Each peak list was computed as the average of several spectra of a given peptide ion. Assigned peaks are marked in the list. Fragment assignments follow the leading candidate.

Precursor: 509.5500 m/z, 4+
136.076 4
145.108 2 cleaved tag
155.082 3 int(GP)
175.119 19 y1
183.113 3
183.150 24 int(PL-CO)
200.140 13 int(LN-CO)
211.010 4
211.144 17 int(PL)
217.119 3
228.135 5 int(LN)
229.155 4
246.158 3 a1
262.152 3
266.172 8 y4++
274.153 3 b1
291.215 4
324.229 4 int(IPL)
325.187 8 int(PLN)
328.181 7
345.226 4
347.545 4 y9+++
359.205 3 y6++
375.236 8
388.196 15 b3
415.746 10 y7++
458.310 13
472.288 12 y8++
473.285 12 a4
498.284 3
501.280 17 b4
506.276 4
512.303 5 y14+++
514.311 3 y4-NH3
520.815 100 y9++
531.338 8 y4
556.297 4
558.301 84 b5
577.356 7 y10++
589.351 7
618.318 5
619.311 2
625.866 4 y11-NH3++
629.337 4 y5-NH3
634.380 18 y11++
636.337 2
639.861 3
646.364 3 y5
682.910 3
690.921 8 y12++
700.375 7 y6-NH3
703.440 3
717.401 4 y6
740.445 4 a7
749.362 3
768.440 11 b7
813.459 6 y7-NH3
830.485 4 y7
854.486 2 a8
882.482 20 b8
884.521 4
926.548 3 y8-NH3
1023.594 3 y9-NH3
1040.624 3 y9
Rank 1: [iTRAQ4plex]-EGGLGPLNIPLLADVTRR
Probability: 0.99
Modifications: an iTRAQ 4-plex tag on the N-terminus; Calculated monoisotopic mass: 2034.1708 Da; Share of listed intensity explained: 83%; Cleavages seen: 14 of 17; Residues whose order the peaks leave open: V15-R17

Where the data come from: The sample material stems from Plasmodium falciparum. The fragmentation method was HCD.